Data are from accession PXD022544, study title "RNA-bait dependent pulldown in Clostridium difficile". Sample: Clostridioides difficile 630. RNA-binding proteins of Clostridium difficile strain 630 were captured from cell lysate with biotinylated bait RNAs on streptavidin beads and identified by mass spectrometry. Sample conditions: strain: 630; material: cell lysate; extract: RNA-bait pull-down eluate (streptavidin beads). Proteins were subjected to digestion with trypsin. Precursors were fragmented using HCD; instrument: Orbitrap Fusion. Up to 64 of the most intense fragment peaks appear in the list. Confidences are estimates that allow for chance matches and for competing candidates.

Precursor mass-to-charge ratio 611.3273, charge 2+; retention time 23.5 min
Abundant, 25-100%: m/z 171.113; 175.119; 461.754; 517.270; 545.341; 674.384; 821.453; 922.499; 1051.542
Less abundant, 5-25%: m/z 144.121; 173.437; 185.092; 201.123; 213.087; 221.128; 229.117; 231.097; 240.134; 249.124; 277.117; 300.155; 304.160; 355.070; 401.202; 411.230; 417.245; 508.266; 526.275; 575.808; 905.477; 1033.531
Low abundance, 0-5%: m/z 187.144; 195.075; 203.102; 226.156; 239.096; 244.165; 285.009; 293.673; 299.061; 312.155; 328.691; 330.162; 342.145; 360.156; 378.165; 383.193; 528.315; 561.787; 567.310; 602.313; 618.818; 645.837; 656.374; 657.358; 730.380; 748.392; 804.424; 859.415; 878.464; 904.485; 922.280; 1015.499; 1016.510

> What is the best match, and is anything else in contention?
AVQ[Deamidated]TFEKLER (99%)

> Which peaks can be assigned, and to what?
b2 at 171.113 | y1 at 175.119 | int(VQ[Deamidated]-CO) at 201.123 | int(Q[Deamidated]T-CO) at 203.102 | int(Q[Deamidated]T-H2O) at 213.087 | int(TF-CO) at 221.128 | int(VQ[Deamidated]) at 229.117 | int(Q[Deamidated]T) at 231.097 | int(TF) at 249.124 | int(FE) at 277.117 | b3 at 300.155 | y2 at 304.160 | y5-H2O++ at 328.691 | int(Q[Deamidated]TF-H2O) at 360.156 | int(Q[Deamidated]TF) at 378.165 | b4-H2O at 383.193 | b4 at 401.202 | y6++ at 411.230 | y3 at 417.245 | y7++ at 461.754 | y8-H2O++ at 517.270 | y8++ at 526.275 | y4-NH3 at 528.315 | y4 at 545.341 | y9++ at 575.808 | y5-H2O at 656.374 | y5-NH3 at 657.358 | y5 at 674.384 | y6-NH3 at 804.424 | y6 at 821.453 | y7-H2O at 904.485 | y7-NH3 at 905.477 | y7 at 922.499 | y8-H2O at 1033.531 | y8 at 1051.542

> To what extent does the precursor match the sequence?
Error 0.0 ppm vs. calculated m/z 611.3273.

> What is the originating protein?
Polyribonucleotide nucleotidyltransferase (pnp, Q18BI4), residues 257 to 266.

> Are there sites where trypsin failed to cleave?
Missed cleavages: 1; C-terminal to K7.